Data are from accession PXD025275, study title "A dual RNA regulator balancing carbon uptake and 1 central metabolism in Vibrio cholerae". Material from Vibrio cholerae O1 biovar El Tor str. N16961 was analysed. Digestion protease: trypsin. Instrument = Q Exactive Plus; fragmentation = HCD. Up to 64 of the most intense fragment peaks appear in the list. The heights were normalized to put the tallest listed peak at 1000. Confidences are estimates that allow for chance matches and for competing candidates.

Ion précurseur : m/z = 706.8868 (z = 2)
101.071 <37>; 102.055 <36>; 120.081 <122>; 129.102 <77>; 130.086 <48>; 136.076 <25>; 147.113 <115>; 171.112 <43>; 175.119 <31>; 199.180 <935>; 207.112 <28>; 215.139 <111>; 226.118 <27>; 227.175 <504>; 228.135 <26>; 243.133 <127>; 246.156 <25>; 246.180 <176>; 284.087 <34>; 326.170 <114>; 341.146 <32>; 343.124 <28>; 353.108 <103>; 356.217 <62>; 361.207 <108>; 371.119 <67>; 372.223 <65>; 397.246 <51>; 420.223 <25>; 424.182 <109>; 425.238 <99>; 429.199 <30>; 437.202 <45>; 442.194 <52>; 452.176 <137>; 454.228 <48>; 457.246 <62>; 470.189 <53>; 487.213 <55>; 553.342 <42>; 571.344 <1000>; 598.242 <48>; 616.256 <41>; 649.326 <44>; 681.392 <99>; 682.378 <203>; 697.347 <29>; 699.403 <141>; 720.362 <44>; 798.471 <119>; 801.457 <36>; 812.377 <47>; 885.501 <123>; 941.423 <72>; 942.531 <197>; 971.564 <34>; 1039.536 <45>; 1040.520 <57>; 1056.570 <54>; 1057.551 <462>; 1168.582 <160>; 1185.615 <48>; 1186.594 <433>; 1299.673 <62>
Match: ILEN[Deamidated]GSVQPLDVK 99%
Chemical formula: C62H105N15O22 | Precursor error: +2.3 ppm | Source protein: Co-chaperonin GroES 1 (groES1, Q9KNR6) | Protein positions: 48-60 | Protein's organism: Vibrio cholerae | Observed mass: 1411.759 Da
Fragment ions:
101.071 <37> Imm-Q; 102.055 <36> Imm-E; 120.081 <122> ?; 129.102 <77> y1-H2O; 130.086 <48> y1-NH3; 136.076 <25> ?; 147.113 <115> y1; 171.112 <43> ?; 175.119 <31> ?; 199.180 <935> a2; 207.112 <28> ?; 215.139 <111> internal LE-CO; 226.118 <27> internal QP; 227.175 <504> b2; 228.135 <26> internal VQ; 243.133 <127> internal LE; 246.156 <25> ?; 246.180 <176> y2; 284.087 <34> ?; 326.170 <114> internal PLD; 341.146 <32> ?; 343.124 <28> ?; 353.108 <103> ?; 356.217 <62> b3; 361.207 <108> y3; 371.119 <67> ?; 372.223 <65> ?; 397.246 <51> ?; 420.223 <25> ?; 424.182 <109> ?; 425.238 <99> internal PLDV; 429.199 <30> ?; 437.202 <45> ?; 442.194 <52> ?; 452.176 <137> ?; 454.228 <48> internal QPLD; 457.246 <62> ?; 470.189 <53> ?; 487.213 <55> ?; 553.342 <42> ?; 571.344 <1000> y5; 598.242 <48> ?; 616.256 <41> ?; 649.326 <44> ?; 681.392 <99> y6-H2O; 682.378 <203> y6-NH3; 697.347 <29> ?; 699.403 <141> y6; 720.362 <44> ?; 798.471 <119> y7; 801.457 <36> ?; 812.377 <47> ?; 885.501 <123> y8; 941.423 <72> ?; 942.531 <197> y9; 971.564 <34> ?; 1039.536 <45> y10-H2O; 1040.520 <57> y10-NH3; 1056.570 <54> ?; 1057.551 <462> y10; 1168.582 <160> y11-H2O; 1185.615 <48> ?; 1186.594 <433> y11; 1299.673 <62> y12